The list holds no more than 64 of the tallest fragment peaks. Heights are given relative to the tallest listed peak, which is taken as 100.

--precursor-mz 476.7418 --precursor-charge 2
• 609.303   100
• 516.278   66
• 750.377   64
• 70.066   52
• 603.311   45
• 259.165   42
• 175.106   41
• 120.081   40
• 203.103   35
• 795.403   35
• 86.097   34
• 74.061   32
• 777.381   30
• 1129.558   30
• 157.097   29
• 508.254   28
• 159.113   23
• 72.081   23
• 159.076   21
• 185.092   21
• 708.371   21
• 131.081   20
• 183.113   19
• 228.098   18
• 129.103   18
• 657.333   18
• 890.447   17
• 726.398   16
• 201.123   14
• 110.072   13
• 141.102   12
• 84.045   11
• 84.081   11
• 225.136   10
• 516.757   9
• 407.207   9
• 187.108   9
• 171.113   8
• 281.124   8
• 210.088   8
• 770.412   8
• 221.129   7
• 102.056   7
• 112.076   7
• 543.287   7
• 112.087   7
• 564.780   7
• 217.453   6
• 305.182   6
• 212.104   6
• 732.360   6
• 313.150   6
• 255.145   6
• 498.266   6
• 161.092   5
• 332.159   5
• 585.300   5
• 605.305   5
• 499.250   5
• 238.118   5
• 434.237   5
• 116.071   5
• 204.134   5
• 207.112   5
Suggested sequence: TTFSPNTGK, probability 0.99
Modifications: none
Elemental formula: C41H65N11O15
Error: +3.0 ppm
Bonds covered: 5 of 8
From protein: Non-selective voltage-gated ion channel VDAC2 (VDAC2, P45880)
Position in protein: 112-120
Precursor neutral mass: 951.469 Da
Order taken from the database: P5-N6, G8-K9
Explained peaks: 70.066 immonium P, 74.061 a1, 84.081 immonium K-17, 120.081 immonium F, 129.103 y1-18, 175.106 a2, 185.092 b2-18, 187.108 y2-17, 203.103 b2, 204.134 y2, 305.182 y3, 313.150 internal PNT, 332.159 b3-18, 498.266 y5-18, 499.250 y5-17, 516.278 y5, 585.300 y6-18, 603.311 y6, 732.360 y7-18, 750.377 y7

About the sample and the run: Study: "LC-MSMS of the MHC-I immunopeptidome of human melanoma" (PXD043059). The material is from Homo sapiens. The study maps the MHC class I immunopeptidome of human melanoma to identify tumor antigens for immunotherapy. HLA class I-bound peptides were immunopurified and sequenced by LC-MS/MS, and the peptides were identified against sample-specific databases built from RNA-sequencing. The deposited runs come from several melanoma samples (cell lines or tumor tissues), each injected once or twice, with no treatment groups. Sample details: extract: MHC class I immunoprecipitated peptides. Note that the peptides were measured with no protease digestion. The instrument was orbitrap.